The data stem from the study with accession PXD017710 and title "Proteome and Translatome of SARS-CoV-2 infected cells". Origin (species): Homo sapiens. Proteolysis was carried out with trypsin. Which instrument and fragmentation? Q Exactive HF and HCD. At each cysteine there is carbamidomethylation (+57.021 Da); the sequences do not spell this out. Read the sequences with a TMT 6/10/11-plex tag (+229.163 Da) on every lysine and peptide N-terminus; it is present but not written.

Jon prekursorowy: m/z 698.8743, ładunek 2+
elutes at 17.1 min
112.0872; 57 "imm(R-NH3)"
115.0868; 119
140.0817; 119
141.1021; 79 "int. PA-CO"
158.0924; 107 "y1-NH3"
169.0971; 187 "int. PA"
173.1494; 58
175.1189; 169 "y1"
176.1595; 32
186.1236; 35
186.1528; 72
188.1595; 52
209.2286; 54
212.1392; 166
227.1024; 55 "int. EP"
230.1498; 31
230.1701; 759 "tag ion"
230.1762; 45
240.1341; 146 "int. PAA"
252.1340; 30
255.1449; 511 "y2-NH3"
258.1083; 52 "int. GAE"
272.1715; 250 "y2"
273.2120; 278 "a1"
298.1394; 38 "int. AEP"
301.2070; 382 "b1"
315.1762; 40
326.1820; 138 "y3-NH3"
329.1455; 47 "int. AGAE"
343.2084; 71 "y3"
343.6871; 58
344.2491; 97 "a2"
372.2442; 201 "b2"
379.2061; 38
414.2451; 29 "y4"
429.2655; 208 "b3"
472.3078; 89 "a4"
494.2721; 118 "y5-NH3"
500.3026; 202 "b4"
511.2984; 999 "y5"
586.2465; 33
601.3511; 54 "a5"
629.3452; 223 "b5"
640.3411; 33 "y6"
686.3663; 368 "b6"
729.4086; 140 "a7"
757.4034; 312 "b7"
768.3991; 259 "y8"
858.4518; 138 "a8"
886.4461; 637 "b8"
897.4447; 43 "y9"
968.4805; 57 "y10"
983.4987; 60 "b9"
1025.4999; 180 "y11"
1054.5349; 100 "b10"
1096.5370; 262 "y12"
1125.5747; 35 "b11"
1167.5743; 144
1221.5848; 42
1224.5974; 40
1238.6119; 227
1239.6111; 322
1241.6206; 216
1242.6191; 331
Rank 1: AAGAEGAEPAAPR, 99%
Formula: C56[13C]4H98N17[15N]O20 | Precursor mass error: +2.2 ppm | Intensity explained: 78% | Backbone bonds with an ion: 12 of 12 | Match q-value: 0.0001 | Organism: Homo sapiens